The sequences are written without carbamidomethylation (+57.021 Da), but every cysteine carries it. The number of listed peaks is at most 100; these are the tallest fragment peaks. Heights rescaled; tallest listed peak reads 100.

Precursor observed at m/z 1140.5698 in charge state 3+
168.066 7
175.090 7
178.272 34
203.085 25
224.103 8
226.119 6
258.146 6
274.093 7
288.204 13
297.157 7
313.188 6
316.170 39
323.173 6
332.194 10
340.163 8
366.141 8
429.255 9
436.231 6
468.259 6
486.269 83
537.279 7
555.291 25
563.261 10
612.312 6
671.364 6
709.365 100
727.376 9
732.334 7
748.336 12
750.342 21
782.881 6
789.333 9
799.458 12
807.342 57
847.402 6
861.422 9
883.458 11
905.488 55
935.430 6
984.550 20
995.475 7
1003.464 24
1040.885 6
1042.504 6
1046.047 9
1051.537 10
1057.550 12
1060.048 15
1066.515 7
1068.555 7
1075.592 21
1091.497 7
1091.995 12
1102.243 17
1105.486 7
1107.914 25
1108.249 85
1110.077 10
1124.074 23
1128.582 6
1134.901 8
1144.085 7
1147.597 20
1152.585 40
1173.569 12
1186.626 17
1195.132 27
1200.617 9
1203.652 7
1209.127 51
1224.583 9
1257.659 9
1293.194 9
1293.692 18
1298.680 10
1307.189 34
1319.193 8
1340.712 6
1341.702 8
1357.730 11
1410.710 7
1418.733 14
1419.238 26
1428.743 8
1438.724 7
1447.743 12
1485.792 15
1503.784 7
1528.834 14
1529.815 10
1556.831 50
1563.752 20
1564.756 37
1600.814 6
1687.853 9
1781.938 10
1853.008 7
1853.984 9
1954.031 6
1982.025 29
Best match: MALLQEFASRPLGAAPQAEHQGLPVPGS[Phospho]PGGQK
Confidence: 99%
Could also be: none
PTMs: phosphorylation on S28
Elemental formula: C147H236N43O47PS
Calculated monoisotopic mass: 3418.6857 Da
Error: +0.5 ppm
Share of listed intensity explained: 70%
Precursor neutral mass: 3418.688 Da
Order not shown by the fragments: M1-A2, Q5-R10, P11-L12, G13-A14, P16-Q17, A18-E19, P26-S28, P29-G30, G31-K33
Fragment assignments: 175.090 -> a2, 203.085 -> b2, 226.119 -> PQ internal, 258.146 -> y2-NH3, 297.157 -> APQ internal, 313.188 -> LGAA internal, 316.170 -> b3, 332.194 -> y3, 340.163 -> PGGQ internal, 429.255 -> b4, 436.231 -> HQGL internal, 486.269 -> y5, 555.291 -> y6-H3PO4, 563.261 -> PQAEH internal, 612.312 -> y7-H3PO4, 709.365 -> y8-H3PO4, 789.333 -> y8-H2O, 807.342 -> y8, 883.458 -> y18-H3PO4^2, 905.488 -> y10-H3PO4, 1003.464 -> y10, 1051.537 -> b20-NH3^2, 1060.048 -> b20^2, 1075.592 -> y12-H3PO4, 1107.914 -> prec-H3PO4^3, 1108.249 -> prec-H3PO4^3 M+1, 1124.074 -> b21^2, 1134.901 -> prec-NH3^3, 1147.597 -> b10, 1152.585 -> b22^2, 1173.569 -> y12, 1200.617 -> b23-NH3^2, 1203.652 -> y13-H3PO4, 1209.127 -> b23^2, 1257.659 -> b24^2, 1298.680 -> b25-NH3^2, 1307.189 -> b25^2, 1340.712 -> b12-NH3, 1341.702 -> b12-NH3 M+1, 1357.730 -> b12, 1418.733 -> b28-H3PO4^2, 1419.238 -> b28-H3PO4^2 M+1, 1485.792 -> b14, 1503.784 -> y30-H3PO4^2, 1528.834 -> a15, 1529.815 -> a15 M+1, 1556.831 -> b15, 1564.756 -> b31-NH3^2, 1600.814 -> y31-NH3^2, 1781.938 -> b17, 1954.031 -> a19, 1982.025 -> b19

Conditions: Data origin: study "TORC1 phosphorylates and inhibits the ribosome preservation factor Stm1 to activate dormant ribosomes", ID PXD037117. Species in the dataset: Saccharomyces cerevisiae and Homo sapiens. Recorded for this sample: extract: phosphopeptides (Fe(III)-IMAC enrichment). What were the spectra measured on? Orbitrap Fusion Lumos.